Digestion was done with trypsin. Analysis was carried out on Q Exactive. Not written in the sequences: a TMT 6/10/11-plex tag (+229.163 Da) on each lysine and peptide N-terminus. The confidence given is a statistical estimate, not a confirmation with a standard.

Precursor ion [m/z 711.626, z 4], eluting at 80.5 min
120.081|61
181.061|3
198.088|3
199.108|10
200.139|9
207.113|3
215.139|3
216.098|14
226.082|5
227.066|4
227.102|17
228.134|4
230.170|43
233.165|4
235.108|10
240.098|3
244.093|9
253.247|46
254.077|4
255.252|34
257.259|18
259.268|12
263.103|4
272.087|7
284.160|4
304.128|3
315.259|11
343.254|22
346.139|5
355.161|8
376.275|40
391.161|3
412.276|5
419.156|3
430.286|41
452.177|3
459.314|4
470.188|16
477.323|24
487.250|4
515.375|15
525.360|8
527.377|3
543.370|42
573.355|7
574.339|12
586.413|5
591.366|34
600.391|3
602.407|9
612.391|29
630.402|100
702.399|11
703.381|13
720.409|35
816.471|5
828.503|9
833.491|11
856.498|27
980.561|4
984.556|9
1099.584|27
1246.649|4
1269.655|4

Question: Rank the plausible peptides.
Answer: ISISPEQDFTNIDSSFIENTK [0.99]

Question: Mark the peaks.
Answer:
* 376.275 = y1
* 477.323 = y2
* 591.366 = y3
* 720.409 = y4
* 833.491 = y5
* 980.561 = y6
* 1269.655 = y9
* 343.254 = b1
* 430.286 = b2
* 543.370 = b3
* 630.402 = b4
* 856.498 = b6
* 984.556 = b7
* 1099.584 = b8
* 1246.649 = b9
* 459.314 = y2-H2O
* 573.355 = y3-H2O
* 574.339 = y3-NH3
* 702.399 = y4-H2O
* 703.381 = y4-NH3
* 816.471 = y5-NH3
* 412.276 = b2-H2O
* 525.360 = b3-H2O
* 612.391 = b4-H2O
* 315.259 = a1
* 515.375 = a3
* 602.407 = a4
* 828.503 = a6
* 198.088 = internal TN-H2O
* 199.108 = internal PE-CO
* 200.139 = internal NI-CO
* 207.113 = internal SF-CO
* 216.098 = internal TN
* 227.102 = internal PE
* 228.134 = internal NI
* 235.108 = internal SF
* 244.093 = internal QD
* 263.103 = internal DF
* 355.161 = internal PEQ
* 391.161 = internal QDF
* 470.188 = internal PEQD
* 120.081 = F immonium
* 230.170 = cleaved tag

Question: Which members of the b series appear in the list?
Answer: b1, b2, b3, b4, b6, b7, b8 and b9.

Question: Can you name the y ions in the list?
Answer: y1, y2, y3, y4, y5, y6 and y9.